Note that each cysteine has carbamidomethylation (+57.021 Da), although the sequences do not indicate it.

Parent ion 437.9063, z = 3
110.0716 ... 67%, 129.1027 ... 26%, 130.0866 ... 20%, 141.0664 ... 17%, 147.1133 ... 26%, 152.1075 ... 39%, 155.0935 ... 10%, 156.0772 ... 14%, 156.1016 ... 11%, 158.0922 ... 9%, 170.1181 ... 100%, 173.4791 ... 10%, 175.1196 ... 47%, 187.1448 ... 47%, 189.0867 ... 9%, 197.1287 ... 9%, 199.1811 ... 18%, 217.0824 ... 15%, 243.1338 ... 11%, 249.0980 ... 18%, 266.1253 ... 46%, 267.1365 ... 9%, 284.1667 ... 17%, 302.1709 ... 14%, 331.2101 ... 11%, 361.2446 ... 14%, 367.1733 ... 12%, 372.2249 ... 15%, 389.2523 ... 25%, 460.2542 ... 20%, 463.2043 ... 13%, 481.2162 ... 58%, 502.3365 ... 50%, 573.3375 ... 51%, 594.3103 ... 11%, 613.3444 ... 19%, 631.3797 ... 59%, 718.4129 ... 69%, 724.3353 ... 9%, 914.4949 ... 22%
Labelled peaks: y1 +R (175.1196) | y2 +K(hib) (389.2523) | y3 +L (502.3365) | y4 +E (631.3797) | y5 +S (718.4129) | b2 +HQ (266.1253) | b3 +T (367.1733) | b4 +N (481.2162) | y1-NH3 (158.0922) | y2-NH3 (372.2249) | b2-NH3 (249.0980) | b4-H2O (463.2043) | int. SE-CO (189.0867) | int. SE (217.0824) | int. EL (243.1338) | H immonium (110.0716)
Interpretation: HQTNISELK(hib)R
Conf.: good
Alternatives: none in contention
PTMs: hydroxyisobutyrylation on K9
Formula: C55H94N18O19
Calculated mass: 1310.6943 Da
Intensity explained: 49%
Cleavages seen: 8 of 9
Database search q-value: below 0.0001
Neutral mass: 1310.697 Da

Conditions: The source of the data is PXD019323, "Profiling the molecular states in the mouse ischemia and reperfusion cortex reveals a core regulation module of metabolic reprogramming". The specimen is from Mus musculus. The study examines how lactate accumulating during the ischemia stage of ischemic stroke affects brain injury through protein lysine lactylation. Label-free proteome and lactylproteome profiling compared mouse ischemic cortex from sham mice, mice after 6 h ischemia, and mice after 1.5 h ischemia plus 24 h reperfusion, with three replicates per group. Cleavage enzyme: trypsin. Setup: Q Exactive Plus, HCD.